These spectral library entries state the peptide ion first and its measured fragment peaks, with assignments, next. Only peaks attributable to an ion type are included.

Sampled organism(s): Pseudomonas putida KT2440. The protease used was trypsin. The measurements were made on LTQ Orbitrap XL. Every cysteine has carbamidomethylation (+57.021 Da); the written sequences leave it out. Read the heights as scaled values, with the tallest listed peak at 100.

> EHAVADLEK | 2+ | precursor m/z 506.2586
249.10: 100 "b2-H2O"; 267.11: 80 "b2"; 745.41: 72 "y7"
147.11: 61 "y1"; 497.25: 45 "precursor-H2O^2+"; 320.13: 36 "b3-H2O"
129.10: 35 "y1-H2O"; 441.74: 34 "y8^2+"; 575.30: 31 "y5"
338.14: 26 "b3"; 674.37: 26 "y6"; 389.24: 23 "y3"
130.09: 22 "y1-NH3"; 84.08: 20 "K-NH3 immonium"; 110.07: 17 "H immonium"
102.06: 15 "a1"; 86.10: 15 "L/I immonium"; 276.16: 14 "y2"
605.27: 10 "b6-H2O"; 258.14: 10 "y2-H2O"; 419.20: 9 "b4-H2O"
Confidence in the match: 0.99

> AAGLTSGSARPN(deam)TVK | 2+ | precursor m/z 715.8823
200.10: 100 "b3"; 1118.58: 99 "y11"; 285.19: 84 "a4"
1017.53: 79 "y10"; 644.85: 53 "y13^2+"; 147.11: 50 "y1"
559.79: 42 "y11^2+"; 930.50: 41 "y9"; 347.23: 37 "y3"
706.88: 32 "precursor-H2O^2+"; 129.10: 24 "y1-H2O"; 559.31: 22 "y5"
313.19: 15 "b4"; 130.09: 12 "y1-NH3"; 414.23: 12 "b5"
143.08: 12 "b2"; 1084.54: 12 "b12"
Confidence in the match: 0.99